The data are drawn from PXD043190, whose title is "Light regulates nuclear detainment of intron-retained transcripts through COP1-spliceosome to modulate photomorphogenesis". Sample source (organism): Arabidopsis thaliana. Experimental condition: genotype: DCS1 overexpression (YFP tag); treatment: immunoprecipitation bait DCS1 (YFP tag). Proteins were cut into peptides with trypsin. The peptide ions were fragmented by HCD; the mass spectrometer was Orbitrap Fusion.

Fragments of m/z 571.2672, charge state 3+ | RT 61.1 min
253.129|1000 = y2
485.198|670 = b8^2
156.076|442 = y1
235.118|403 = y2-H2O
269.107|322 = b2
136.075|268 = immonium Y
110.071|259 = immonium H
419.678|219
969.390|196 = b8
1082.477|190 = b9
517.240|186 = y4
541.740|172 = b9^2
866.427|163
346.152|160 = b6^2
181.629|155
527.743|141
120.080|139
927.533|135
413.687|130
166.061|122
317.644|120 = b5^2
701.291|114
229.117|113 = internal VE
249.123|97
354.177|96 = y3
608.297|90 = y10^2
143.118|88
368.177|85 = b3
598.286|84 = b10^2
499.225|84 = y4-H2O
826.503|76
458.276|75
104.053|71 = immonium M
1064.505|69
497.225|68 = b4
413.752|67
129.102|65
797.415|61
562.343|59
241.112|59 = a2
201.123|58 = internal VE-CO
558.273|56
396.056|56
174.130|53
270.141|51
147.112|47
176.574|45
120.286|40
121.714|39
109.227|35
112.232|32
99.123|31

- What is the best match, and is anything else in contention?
  1. MHVEHGYDLIYTPH	high

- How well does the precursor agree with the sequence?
  From the calculated m/z, 571.2681, an error of -1.5 ppm follows.

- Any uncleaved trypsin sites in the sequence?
  The peptide contains none.

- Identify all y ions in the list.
  y1, y2, y3, y4 and y10.